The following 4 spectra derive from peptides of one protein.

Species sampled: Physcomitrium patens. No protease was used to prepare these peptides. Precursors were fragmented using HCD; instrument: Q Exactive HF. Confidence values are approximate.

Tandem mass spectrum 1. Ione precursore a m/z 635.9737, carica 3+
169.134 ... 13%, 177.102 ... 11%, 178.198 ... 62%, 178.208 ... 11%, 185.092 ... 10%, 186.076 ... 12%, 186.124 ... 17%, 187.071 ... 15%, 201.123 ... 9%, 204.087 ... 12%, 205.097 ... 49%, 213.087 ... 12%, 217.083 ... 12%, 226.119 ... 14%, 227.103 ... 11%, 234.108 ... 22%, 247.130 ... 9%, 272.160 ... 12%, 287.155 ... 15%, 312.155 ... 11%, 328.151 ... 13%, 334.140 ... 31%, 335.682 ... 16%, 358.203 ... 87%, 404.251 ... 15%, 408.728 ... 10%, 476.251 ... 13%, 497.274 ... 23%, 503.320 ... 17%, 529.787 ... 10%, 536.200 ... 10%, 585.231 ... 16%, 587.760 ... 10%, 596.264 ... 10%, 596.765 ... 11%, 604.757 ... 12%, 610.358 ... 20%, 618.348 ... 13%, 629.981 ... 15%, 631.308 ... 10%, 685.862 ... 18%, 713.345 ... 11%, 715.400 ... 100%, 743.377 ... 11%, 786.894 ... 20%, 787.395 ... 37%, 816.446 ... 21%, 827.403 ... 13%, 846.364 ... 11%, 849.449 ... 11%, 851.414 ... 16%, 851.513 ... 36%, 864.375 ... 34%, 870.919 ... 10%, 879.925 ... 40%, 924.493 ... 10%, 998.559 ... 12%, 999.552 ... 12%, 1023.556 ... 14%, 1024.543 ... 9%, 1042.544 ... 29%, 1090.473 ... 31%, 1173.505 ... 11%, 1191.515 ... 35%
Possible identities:
* FGESDAKEPETPDVGKLS - 99%
Fragment ions: 177.102: a2, 185.092: int(PD-CO), 186.124: int(GK), 187.071: int(GE), 201.123: y2-H2O, 205.097: b2, 213.087: int(PD), 217.083: int(ES), 227.103: int(EP), 312.155: int(PDV), 328.151: int(PET), 334.140: b3, 358.203: y7²⁺, 404.251: y4, 408.728: y8²⁺, 497.274: int(PDVGK), 503.320: y5, 536.200: b5, 596.264: b11²⁺, 596.765: b11²⁺+i, 610.358: int(PDVGKL), 618.348: y6, 685.862: y13²⁺, 715.400: y7, 743.377: y14²⁺, 786.894: y15²⁺, 787.395: y15²⁺+i, 816.446: y8, 846.364: b8-H2O, 851.414: y16²⁺, 864.375: b8, 870.919: y17-H2O²⁺, 879.925: y17²⁺, 1042.544: y10, 1090.473: b10, 1173.505: b11-H2O, 1191.515: b11

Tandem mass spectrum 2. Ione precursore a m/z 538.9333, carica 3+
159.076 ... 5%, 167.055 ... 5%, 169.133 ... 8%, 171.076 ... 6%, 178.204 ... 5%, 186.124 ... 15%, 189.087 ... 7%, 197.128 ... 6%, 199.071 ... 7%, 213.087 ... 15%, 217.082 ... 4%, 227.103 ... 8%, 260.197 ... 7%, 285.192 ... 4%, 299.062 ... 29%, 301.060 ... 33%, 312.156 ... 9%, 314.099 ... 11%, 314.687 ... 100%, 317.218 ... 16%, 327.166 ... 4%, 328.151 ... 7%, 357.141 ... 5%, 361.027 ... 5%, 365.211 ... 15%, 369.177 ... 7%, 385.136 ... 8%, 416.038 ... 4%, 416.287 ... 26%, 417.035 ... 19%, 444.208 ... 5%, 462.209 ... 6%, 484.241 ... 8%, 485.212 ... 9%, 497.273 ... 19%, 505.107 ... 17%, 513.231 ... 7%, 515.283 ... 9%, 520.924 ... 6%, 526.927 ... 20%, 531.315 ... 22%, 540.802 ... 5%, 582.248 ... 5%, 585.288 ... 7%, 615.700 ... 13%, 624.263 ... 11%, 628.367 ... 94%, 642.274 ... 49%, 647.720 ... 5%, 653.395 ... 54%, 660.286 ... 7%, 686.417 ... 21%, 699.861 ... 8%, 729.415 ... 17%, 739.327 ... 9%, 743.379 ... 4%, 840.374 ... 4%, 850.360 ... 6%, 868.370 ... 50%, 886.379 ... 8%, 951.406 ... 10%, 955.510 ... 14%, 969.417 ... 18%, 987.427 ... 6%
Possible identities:
* ESDAKEPETPDVGKL - 99%
Fragment ions: 186.124: int(GK), 189.087: a2, 199.071: b2-H2O, 213.087: int(PD), 217.082: b2, 227.103: int(EP), 260.197: y2, 285.192: int(VGK), 312.156: int(PDV), 314.099: b3-H2O, 314.687: y6²⁺, 317.218: y3, 328.151: int(PET), 365.211: y7²⁺, 369.177: int(PDVG), 385.136: b4-H2O, 416.287: y4, 444.208: int(DAKE), 484.241: int(KEPE), 485.212: b9-H2O²⁺, 497.273: int(PDVGK), 513.231: b5-H2O, 531.315: y5, 628.367: y6, 642.274: b6-H2O, 660.286: b6, 699.861: y13²⁺, 729.415: y7, 739.327: b7-H2O, 743.379: y14²⁺, 868.370: b8-H2O, 886.379: b8, 955.510: y9, 969.417: b9-H2O, 987.427: b9

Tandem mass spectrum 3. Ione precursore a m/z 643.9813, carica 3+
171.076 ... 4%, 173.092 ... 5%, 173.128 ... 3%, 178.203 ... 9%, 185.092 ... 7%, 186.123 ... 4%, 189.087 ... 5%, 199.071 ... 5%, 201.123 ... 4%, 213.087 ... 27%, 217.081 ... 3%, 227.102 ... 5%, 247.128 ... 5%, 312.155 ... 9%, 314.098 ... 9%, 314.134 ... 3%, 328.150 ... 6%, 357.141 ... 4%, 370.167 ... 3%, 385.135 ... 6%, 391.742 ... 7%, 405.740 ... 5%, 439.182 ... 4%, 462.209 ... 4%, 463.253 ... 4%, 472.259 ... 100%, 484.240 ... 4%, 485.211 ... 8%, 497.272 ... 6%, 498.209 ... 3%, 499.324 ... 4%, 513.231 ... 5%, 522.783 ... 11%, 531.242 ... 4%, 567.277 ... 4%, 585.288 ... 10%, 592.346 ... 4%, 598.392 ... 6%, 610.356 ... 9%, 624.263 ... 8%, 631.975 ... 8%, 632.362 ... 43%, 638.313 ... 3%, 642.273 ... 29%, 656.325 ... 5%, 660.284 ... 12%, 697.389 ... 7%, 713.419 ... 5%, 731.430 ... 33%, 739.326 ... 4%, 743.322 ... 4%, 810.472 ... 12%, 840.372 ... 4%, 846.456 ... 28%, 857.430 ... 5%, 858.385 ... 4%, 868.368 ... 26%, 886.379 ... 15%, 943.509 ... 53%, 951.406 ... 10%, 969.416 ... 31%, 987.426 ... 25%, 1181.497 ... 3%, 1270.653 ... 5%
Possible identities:
* ESDAKEPETPDVGKLSLD - 99%
Fragment ions: 173.128: int(LS-CO), 185.092: int(PD-CO), 186.123: int(GK), 189.087: a2, 199.071: b2-H2O, 201.123: int(LS), 213.087: int(PD), 217.081: b2, 227.102: int(EP), 247.128: y2, 312.155: int(PDV), 314.098: b3-H2O, 314.134: int(TPD), 328.150: int(PET), 370.167: b7-H2O²⁺, 385.135: b4-H2O, 463.253: y9-H2O²⁺, 472.259: y9²⁺, 484.240: int(KEPE), 485.211: b9-H2O²⁺, 497.272: int(PDVGK), 513.231: b5-H2O, 522.783: y10²⁺, 531.242: b5, 610.356: int(PDVGKL), 632.362: y6, 642.273: b6-H2O, 660.284: b6, 713.419: y7-H2O, 731.430: y7, 739.326: b7-H2O, 846.456: y8, 857.430: y16²⁺, 858.385: a8, 868.368: b8-H2O, 886.379: b8, 943.509: y9, 969.416: b9-H2O, 987.426: b9, 1181.497: b11-H2O, 1270.653: y12

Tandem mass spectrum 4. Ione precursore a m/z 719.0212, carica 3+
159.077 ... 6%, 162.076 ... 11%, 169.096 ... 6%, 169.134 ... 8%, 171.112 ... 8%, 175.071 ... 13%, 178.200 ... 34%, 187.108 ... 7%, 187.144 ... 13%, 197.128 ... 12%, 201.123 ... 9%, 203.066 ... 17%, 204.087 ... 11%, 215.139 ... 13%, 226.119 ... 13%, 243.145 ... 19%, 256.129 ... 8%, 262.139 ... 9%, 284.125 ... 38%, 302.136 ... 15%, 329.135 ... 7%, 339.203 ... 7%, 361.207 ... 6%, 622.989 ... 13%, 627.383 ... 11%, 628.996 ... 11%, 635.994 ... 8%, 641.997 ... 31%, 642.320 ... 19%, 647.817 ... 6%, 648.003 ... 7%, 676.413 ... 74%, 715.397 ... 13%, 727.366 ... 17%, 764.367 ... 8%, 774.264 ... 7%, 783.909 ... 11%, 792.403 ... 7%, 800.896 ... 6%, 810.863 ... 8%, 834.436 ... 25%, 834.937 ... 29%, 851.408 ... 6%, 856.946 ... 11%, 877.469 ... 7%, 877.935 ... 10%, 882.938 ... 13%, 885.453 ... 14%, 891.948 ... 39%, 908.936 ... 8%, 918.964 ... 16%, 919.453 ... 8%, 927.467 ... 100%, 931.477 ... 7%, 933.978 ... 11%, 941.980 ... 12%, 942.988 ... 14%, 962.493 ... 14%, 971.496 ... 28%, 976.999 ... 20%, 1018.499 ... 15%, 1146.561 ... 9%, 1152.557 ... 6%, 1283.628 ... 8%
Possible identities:
* DSVADTLGLHQSSEGPSLVDK - 99%
Fragment ions: 169.096: int(SV-H2O), 171.112: int(VA), 175.071: a2, 187.108: int(SV), 187.144: int(TL-CO), 197.128: int(TL-H2O), 201.123: int(SL), 203.066: b2, 215.139: int(TL), 262.139: y2, 284.125: b3-H2O, 302.136: b3, 361.207: y3, 642.320: y12²⁺, 715.397: y7, 727.366: y14²⁺, 783.909: y15²⁺, 834.436: y16²⁺, 834.937: y16²⁺+i, 882.938: y17-H2O²⁺, 891.948: y17²⁺, 918.964: y18-NH3²⁺, 927.467: y18²⁺, 931.477: y9, 976.999: y19²⁺, 1018.499: y10, 1146.561: y11, 1283.628: y12

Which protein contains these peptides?
Uncharacterized protein (LOC112275912, A0A2K1IJ93).

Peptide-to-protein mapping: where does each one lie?
FGESDAKEPETPDVGKLS (128-145), ESDAKEPETPDVGKL (130-144), ESDAKEPETPDVGKLSLD (130-147), DSVADTLGLHQSSEGPSLVDK (305-325).

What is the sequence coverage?
Covered residues: 41/516 (8%).